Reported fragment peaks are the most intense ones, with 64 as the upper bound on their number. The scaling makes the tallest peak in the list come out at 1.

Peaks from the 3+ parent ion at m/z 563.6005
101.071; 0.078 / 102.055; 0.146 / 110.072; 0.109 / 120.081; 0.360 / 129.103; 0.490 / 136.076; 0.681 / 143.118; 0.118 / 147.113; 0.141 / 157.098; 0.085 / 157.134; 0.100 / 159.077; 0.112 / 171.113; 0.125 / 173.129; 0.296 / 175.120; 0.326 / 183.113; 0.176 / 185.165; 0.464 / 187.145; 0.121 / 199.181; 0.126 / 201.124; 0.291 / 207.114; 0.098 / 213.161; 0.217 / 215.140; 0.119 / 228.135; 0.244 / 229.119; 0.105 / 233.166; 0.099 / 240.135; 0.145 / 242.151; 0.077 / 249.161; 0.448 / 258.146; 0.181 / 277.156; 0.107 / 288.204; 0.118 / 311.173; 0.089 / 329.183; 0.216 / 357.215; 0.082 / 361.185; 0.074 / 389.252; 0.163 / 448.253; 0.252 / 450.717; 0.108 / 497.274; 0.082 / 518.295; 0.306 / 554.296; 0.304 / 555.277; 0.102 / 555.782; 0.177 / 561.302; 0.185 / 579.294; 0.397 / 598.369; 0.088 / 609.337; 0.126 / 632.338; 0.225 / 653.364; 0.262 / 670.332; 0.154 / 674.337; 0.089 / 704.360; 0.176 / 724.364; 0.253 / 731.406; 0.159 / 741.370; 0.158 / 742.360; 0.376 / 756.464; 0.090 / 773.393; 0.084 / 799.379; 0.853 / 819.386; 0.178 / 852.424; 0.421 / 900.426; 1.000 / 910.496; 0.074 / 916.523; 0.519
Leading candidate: SGVAHFAAEDGEETLR, 90%
Modified residues: none
Elemental formula: C71H109N21O27
Calculated monoisotopic mass: 1687.7802 Da
Mass error: -0.3 ppm
Matched intensity: 16%
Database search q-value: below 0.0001
Neutral mass: 1687.780 Da
Ions assigned: imm. E (102.055) | imm. H (110.072) | imm. F (120.081) | y1 (175.120) | y2 (288.204) | y3 (389.252) | y4 (518.295) | b7 (670.332) | y6 (704.360) | b8 (741.370) | y7 (819.386)

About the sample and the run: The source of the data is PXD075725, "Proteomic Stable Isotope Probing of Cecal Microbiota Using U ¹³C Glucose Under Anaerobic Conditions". Recorded for this sample: organism: mouse cecal microbiota; treatment: 100% U-13C glucose labelling; medium: deoxygenated M9 medium with 0.3 g/L sodium thioglycolate; setting: anaerobic incubation. Enzyme: trypsin. Setup: Orbitrap Fusion Lumos, HCD.